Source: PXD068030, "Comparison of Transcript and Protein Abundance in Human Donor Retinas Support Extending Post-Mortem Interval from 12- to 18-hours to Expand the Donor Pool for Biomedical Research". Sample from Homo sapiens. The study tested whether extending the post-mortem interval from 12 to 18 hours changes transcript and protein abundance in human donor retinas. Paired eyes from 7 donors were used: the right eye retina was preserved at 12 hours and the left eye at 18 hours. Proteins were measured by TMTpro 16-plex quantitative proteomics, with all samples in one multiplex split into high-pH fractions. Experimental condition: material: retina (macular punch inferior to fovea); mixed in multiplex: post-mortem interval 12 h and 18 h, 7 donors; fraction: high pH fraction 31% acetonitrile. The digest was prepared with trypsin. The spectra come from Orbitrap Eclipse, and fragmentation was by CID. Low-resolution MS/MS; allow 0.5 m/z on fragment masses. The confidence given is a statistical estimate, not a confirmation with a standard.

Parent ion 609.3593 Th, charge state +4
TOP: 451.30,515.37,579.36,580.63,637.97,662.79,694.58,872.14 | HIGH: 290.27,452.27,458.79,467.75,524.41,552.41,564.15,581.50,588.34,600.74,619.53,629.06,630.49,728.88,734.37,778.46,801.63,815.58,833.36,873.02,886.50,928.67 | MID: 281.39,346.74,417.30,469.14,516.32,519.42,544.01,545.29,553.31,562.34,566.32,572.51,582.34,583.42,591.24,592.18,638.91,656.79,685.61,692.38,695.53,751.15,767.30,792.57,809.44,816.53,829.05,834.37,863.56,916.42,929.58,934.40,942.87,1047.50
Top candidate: (tmtpro)-ENDAVTIQVLNQLIQK(tmtpro)
Est. probability: 0.99
Mods: a TMTpro tag on the N-terminus and a TMTpro tag on K16
Molecular formula: C95[13C]14H186N24[15N]4O33
Theoretical neutral mass: 2433.4088 Da
Intensity explained: 53%
Protein: Vacuolar protein sorting-associated protein 35 (VPS35, Q96QK1)
Neutral mass: 2433.408 Da
Residues the ladder does not order: E1-D3, I7-Q8, L10-Q12
Ion assignments: y2²⁺ (290.27), y3²⁺ (346.74), y1 (451.30), y1 isotope (452.27), y6²⁺ or b7²⁺ (524.41), y2-NH3 (562.34), y2 (579.36), b8²⁺ (588.34), b9-H2O²⁺ (629.06), y8²⁺ (630.49), b9²⁺ (637.97), y3 (692.38), y9²⁺ or b10²⁺ (694.58), b4 (734.37), y10²⁺ (751.15), y11-H2O²⁺ (792.57), y11²⁺ (801.63), b12²⁺ (815.58), b5 (833.36), b5 isotope (834.37), b13²⁺ (872.14), y13²⁺ (886.50), b14²⁺ (928.67), b6 (934.40)